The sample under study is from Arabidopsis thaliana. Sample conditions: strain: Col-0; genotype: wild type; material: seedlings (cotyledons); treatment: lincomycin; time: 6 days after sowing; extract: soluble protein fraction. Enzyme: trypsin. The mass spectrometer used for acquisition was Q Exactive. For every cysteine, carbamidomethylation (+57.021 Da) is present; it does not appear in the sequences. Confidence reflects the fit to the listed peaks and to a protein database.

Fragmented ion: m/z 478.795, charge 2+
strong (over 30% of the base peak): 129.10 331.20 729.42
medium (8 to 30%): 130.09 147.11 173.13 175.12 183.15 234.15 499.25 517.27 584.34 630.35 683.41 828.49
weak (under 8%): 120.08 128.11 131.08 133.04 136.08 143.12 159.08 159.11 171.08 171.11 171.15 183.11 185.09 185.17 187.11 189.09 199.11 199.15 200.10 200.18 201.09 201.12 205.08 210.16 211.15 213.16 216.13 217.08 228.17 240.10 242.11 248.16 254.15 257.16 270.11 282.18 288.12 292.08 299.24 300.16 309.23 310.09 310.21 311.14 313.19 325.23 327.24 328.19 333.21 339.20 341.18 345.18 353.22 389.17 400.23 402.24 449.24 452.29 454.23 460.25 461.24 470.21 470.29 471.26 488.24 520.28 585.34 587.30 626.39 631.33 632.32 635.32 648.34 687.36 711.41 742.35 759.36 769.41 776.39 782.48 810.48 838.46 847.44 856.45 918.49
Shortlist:
1. KVVIS[+27.9949]APSK, fairly confident
Modified residues: formylation on S5 | Calculated monoisotopic mass: 955.5702 Da | Matched intensity: 61% | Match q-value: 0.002 | Residues whose order the peaks leave open: none
Ion assignments: 129.10 = y1-H2O | 729.42 = y7 | 331.20 = y3 | 828.49 = y8 | 630.35 = y6 | 147.11 = y1 | 234.15 = y2 | 517.27 = y5 | 130.09 = y1-NH3 | 499.25 = y5-H2O | 211.15 = b2-NH3 | 313.19 = y3-H2O | 782.48 = a8 | 402.24 = y4 | 228.17 = b2 | 210.16 = b2-H2O | 353.22 = b7-H2O++ | 185.17 = internal VI-CO | 309.23 = b3-H2O | 216.13 = y2-H2O | 327.24 = b3 | 199.15 = internal VV | 213.16 = internal VI | 200.18 = a2 | 299.24 = a3 | 626.39 = b6 | 711.41 = y7-H2O | 171.15 = internal VV-CO | 310.21 = b3-NH3 | 328.19 = internal VIS[+27.9949] | 300.16 = internal IS[+27.9949]A | 185.09 = internal PS | 810.48 = b8